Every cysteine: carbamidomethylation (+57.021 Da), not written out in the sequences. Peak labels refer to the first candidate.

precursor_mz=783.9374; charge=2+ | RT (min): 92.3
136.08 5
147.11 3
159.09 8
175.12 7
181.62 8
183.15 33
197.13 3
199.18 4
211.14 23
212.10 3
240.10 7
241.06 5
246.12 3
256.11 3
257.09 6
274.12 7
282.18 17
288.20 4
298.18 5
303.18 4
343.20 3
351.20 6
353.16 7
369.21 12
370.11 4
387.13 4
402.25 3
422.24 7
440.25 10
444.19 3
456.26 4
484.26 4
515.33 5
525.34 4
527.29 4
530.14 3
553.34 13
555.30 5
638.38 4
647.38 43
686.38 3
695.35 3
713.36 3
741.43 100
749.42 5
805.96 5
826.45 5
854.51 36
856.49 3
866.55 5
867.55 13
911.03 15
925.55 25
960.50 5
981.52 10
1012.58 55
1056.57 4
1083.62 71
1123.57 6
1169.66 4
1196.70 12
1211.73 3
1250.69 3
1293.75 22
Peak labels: {"175.12": "y1 +R", "303.18": "y2 +Q", "402.25": "y3 +V", "515.33": "y4 +L", "741.43": "y6 +PE", "854.51": "y7 +L", "925.55": "y8 +A", "1012.58": "y9 +S", "1083.62": "y10 +A", "1196.70": "y11 +I", "1293.75": "y12 +P", "647.38": "y12^2", "274.12": "b2 +WS", "484.26": "b4 +PI", "555.30": "b5 +A", "713.36": "b7 +SA", "826.45": "b8 +L", "638.38": "y12-18^2", "256.11": "b2-18", "353.16": "b3-18", "695.35": "b7-18", "246.12": "a2", "456.26": "a4", "183.15": "internal PI-28", "211.14": "internal PI", "282.18": "internal PIA", "298.18": "internal SPI", "343.20": "internal IASA", "369.21": "internal SPIA", "440.25": "internal PIASA", "553.34": "internal PIASAL", "159.09": "imm W"}
Putative peptide: WSPIASALPELVQR
Reliability: 99%
Modified residues: none | Precursor mass error: +2.3 ppm | Share of listed intensity explained: 77% | Backbone bonds with an ion: 11 of 13 | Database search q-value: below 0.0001 | Protein match: Dynactin subunit 2 (Dctn2, A0A9J7F1K3) | Position in protein: 322-335

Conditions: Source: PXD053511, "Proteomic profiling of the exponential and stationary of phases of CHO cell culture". The sample originates from Cricetulus griseus. A non-antibody-producing CHO-K1GS cell line was grown in shake flasks to compare the proteome of exponential and stationary growth phases. Cells were harvested at 96 h (exponential, n = 4 flasks) and at 168 h (stationary, n = 4 flasks) after seeding. Proteins were subjected to digestion with trypsin. Instrument: Orbitrap Eclipse, HCD.